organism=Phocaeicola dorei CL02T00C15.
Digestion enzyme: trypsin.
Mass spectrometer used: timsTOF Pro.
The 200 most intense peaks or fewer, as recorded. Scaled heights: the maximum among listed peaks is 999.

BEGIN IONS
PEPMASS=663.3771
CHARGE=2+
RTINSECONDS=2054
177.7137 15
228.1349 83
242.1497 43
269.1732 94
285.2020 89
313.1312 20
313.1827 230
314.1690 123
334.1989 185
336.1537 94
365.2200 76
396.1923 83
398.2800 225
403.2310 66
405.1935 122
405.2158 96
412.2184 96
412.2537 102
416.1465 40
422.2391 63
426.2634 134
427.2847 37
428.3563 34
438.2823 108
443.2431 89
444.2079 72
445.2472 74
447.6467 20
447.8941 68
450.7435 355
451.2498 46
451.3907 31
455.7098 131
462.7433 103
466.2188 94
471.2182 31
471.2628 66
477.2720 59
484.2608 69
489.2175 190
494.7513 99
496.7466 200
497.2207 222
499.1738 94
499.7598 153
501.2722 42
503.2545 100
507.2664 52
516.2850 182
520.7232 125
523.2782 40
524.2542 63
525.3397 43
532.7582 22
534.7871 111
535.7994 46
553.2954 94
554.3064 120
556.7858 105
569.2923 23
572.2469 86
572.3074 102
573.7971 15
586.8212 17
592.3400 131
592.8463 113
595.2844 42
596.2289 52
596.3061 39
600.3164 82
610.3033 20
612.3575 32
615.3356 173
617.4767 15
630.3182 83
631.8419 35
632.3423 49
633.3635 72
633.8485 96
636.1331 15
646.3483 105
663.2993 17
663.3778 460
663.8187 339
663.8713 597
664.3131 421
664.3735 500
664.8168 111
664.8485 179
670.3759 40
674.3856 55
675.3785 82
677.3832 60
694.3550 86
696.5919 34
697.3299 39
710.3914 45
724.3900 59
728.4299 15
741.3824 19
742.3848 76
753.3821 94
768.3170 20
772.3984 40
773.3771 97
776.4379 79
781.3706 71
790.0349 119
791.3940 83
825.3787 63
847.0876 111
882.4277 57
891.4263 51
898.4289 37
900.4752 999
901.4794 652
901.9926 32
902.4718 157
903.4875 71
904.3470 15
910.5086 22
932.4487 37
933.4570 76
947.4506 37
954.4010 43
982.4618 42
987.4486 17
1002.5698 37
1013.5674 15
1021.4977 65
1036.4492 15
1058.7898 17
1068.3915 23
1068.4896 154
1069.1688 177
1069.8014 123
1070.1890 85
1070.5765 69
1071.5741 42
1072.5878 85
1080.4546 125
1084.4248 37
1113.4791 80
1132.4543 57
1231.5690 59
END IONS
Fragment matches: y5 674.3856, y7 +PE 900.4752, y7^2 450.7435, y8 +I 1013.5674, y9 +G 1070.5765, y9^2 535.7994, y10^2 +I 592.3400, b4 313.1827, b5 +I 426.2634, y2-18 285.2020, parent^2 663.3778, y7^2 iso1 451.2498, y10^2 iso1 592.8463, y7 iso1 901.4794, y9 iso1 1071.5741
Assignment: AAIGIPEEELRK, probability 0.90
Modifications: none; Monoisotopic mass: 1324.7351 Da; Precursor mass error: +3.5 ppm; Backbone bonds with an ion: 5 of 11; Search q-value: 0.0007; Precursor neutral mass: 1324.740 Da; Residues the ladder does not order: P6-E7, E8-K12